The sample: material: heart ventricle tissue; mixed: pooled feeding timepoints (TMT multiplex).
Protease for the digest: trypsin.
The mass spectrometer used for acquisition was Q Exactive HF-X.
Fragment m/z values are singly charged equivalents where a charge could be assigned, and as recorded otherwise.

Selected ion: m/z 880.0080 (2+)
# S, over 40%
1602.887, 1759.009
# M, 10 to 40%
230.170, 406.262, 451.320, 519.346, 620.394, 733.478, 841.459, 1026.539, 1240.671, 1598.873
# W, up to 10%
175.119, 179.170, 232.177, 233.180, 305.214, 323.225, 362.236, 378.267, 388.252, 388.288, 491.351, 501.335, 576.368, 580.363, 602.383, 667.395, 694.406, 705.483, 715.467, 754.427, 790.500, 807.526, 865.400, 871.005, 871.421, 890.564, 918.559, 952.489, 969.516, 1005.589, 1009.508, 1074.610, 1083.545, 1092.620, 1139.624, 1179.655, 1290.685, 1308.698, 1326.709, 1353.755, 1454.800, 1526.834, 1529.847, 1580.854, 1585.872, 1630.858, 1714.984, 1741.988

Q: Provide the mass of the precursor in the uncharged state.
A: 1758.001 Da; that is (m/z − 1.00728) times 2.

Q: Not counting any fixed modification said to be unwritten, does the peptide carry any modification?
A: Yes. Reportable: a TMTpro tag on the N-terminus and a TMTpro tag on K11.

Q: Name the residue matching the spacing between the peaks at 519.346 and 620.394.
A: The match is threonine (T): gap 101.048, residue mass 101.048.

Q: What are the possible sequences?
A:
#1 [TMTpro]-TITIGQSSSEK[TMTpro], probability 99%

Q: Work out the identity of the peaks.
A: y1 = 451.320; y2 = 580.363; y3 = 667.395; y4 = 754.427; y5 = 841.459; y6 = 969.516; y7 = 1026.539; y8 = 1139.624; y9 = 1240.671; y10 = 1353.755; b1 = 406.262; b2 = 519.346; b3 = 620.394; b4 = 733.478; b5 = 790.500; b6 = 918.559; b7 = 1005.589; b8 = 1092.620; b9 = 1179.655; b10 = 1308.698; y6-NH3 = 952.489; y7-NH3 = 1009.508; b2-H2O = 501.335; b3-H2O = 602.383; b4-H2O = 715.467; b8-H2O = 1074.610; b10-H2O = 1290.685; a1 = 378.267; a2 = 491.351; a4 = 705.483; a6 = 890.564; precursor-H2O^2 = 871.005; precursor = 1759.009; intact tag = 305.214

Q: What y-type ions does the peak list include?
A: y1, y2, y3, y4, y5, y6, y7, y8, y9 and y10.

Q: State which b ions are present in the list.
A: b1, b2, b3, b4, b5, b6, b7, b8, b9 and b10.

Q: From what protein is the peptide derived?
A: C-1-tetrahydrofolate synthase, cytoplasmic (MTHFD1, A0A9F2REN4), residues 318 to 328.

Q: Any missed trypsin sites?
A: No site was missed.